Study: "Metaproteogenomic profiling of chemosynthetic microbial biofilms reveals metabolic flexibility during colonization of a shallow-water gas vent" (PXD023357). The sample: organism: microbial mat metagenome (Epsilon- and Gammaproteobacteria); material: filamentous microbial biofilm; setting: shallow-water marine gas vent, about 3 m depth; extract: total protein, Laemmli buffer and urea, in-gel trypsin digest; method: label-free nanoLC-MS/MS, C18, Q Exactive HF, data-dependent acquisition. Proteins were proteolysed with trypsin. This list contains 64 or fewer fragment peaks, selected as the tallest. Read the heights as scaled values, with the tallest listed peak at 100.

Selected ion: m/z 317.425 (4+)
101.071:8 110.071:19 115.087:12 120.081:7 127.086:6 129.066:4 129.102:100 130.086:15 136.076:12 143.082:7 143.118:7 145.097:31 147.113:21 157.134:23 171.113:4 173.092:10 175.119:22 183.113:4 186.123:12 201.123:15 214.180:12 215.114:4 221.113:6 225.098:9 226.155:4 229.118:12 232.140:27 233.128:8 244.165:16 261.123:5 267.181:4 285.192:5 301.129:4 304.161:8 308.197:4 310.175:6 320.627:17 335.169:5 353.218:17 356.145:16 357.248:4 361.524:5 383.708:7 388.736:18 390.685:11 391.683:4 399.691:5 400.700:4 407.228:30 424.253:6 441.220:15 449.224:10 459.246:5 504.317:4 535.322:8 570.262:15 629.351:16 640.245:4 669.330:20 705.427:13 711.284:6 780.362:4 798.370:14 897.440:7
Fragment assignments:
m/z 175.119: y1 +R
m/z 304.161: y2 +E
m/z 441.220: y3 +H
m/z 221.113: y3(2+)
m/z 570.262: y4 +E
m/z 669.330: y5 +V
m/z 335.169: y5(2+)
m/z 798.370: y6 +E
m/z 399.691: y6(2+)
m/z 897.440: y7 +V
m/z 449.224: y7(2+)
m/z 361.524: y9(3+) +GK
m/z 780.362: y6-H2O
m/z 390.685: y6-H2O(2+)
m/z 353.218: b4-NH3
m/z 226.155: b5-H2O(2+)
m/z 157.134: a2
m/z 285.192: int(GKV)
m/z 110.071: immonium H
Rank 1: AIGKVEVEHER, 99%
Modified residues: none | Formula: C54H91N17O18 | Matched intensity: 28% | Cleavages seen: 8 of 10 | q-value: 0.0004 | Precursor neutral mass: 1265.671 Da | Residues whose order the peaks leave open: A1-I2, G3-K4